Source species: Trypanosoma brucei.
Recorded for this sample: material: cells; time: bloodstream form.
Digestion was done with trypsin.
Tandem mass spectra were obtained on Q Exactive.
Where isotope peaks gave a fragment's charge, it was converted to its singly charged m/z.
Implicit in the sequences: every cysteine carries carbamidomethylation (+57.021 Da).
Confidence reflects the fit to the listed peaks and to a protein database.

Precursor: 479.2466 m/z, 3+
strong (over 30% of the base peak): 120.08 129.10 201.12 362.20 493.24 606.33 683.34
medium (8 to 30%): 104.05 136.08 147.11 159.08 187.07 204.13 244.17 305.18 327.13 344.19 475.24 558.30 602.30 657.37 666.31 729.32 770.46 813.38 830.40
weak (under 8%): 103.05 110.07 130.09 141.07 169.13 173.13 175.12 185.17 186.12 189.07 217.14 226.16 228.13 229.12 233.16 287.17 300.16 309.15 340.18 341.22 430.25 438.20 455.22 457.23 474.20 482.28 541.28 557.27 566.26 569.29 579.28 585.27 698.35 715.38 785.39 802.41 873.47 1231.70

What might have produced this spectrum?
- DIKPDNFLMGTGK (prob. 99%)

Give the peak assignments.
- immonium F, 120.08
- y5, 493.24
- y4, 362.20
- a2, 201.12
- y1-H2O, 129.10
- b6, 683.34
- y6, 606.33
- y2, 204.13
- b7, 830.40
- int GT, 159.08
- y3, 305.18
- y1, 147.11
- immonium M, 104.05
- b6-NH3, 666.31
- y4-H2O, 344.19
- y5-H2O, 475.24
- b7-NH3, 813.38
- int PDN, 327.13
- y2-H2O, 186.12
- y1-NH3, 130.09
- int PDNF, 474.20
- b10-H2O²⁺, 557.27
- b2, 229.12
- int KPDN, 455.22
- b5, 569.29
- a7, 802.41
- int GT-H2O, 141.07
- y3-H2O, 287.17
- int KP, 226.16
- int MG, 189.07

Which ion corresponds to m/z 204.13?
The ion observed at m/z 204.13 is y2. It represents the last 2 residues (GK), charge 1+.